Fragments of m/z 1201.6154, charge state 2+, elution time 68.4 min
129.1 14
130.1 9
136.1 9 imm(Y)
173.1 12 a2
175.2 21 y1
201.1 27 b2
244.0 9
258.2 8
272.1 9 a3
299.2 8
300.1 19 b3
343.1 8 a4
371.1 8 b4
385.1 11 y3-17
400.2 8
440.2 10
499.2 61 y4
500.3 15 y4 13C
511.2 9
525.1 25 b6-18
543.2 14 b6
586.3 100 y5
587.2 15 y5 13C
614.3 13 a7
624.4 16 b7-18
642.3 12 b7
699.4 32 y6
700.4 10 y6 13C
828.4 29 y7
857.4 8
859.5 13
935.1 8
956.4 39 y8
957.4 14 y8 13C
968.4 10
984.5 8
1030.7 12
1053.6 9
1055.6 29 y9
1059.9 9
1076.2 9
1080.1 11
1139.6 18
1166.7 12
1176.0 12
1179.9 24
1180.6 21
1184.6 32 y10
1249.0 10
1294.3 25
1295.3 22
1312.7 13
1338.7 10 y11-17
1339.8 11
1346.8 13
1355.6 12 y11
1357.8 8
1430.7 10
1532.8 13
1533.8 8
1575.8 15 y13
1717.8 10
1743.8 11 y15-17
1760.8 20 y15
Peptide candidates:
#1 TVVADGVGQGYK(carb)EVQEISPNLR - 0.90
Mods: carbamylation on K12 | Chemical formula: C103H168N30O36 | Precursor mass error: -3.1 ppm | Explained intensity: 62% | Bond coverage: 15 of 21 | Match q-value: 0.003 | Precursor neutral mass: 2401.216 Da

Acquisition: Digestion enzyme: trypsin. Fragmentation was carried out by HCD, with Orbitrap Fusion as the instrument. Fragment m/z values are accurate only to about 0.5.